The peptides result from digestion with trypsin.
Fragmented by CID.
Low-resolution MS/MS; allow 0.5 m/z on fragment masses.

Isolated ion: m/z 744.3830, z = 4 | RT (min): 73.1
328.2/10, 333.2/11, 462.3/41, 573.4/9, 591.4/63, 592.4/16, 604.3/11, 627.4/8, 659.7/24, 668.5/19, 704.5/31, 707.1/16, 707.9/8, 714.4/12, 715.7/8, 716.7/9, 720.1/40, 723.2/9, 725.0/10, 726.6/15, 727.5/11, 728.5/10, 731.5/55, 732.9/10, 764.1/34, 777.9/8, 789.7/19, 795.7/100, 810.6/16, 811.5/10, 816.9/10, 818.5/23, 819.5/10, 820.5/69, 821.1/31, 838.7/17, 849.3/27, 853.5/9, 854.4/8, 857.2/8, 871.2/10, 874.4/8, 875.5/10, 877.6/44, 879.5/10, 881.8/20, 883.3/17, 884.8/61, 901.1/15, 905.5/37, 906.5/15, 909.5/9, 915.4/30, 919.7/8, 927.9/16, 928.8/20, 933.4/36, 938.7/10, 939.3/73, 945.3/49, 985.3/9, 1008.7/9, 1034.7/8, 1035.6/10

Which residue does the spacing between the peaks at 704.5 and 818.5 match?
The gap comes to 114.0. The residue that fits is asparagine (N), residue mass 114.0.

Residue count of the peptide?
30 residues.

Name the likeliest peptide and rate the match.
AAGGAAEVSSILEEKILGASSQSNLEETGR
Confidence: confident, 99%

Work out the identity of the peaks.
333.2 y3 +TGR
462.3 y4 +E
591.4 y5 +E
704.5 y6 +L
818.5 y7 +N
905.5 y8 +S
604.3 y11²⁺ +SSQ
668.5 y13²⁺ +GA
725.0 y14²⁺ +L
945.3 y28³⁺
328.2 b5
627.4 b8 +AEV
714.4 b9 +S
764.1 b16²⁺
820.5 b17²⁺ +L
849.3 b18²⁺ +G
884.8 b19²⁺ +A
1035.6 b22²⁺ +SSQ
592.4 y5 13C
819.5 y7 13C
906.5 y8 13C

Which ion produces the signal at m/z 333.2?
m/z 333.2 represents y3, namely the last 3 residues (TGR), charge 1+.